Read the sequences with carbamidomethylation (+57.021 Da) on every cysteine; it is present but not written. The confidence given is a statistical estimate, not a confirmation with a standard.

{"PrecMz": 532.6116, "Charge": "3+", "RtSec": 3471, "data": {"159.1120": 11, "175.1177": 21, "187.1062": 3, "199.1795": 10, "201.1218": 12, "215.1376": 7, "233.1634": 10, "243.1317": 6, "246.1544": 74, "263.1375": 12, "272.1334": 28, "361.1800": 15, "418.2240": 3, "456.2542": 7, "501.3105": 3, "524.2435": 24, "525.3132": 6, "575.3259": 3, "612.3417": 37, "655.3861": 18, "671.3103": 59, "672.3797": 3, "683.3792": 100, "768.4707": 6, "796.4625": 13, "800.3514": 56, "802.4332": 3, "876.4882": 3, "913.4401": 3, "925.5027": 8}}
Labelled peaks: 175.1177 -> y1+ | 246.1544 -> y2+ | 361.1800 -> y3+ | 524.2435 -> y4+ | 671.3103 -> y5+ | 800.3514 -> y6+ | 913.4401 -> y7+ | 272.1334 -> b2+ | 456.2542 -> b4+ | 612.3417 -> b6+ | 683.3792 -> b7+ | 796.4625 -> b8+ | 925.5027 -> b9+ | 655.3861 -> a7+ | 768.4707 -> a8+ | 215.1376 -> IE-CO internal | 243.1317 -> IE internal
Possible peptides:
1. RN[+0.9840]ALVGAIEFYDAR, 98%
Mass error: +1.6 ppm; Bond coverage: 10 of 13; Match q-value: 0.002; Observed mass: 1594.813 Da; Order not shown by the fragments: R1-N2, A3-L4, V5-G6

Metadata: The sample: organism: Homo sapiens; material: dental calculus (ancient). Enzymatic digestion was performed using trypsin. MS instrument: Q Exactive HF.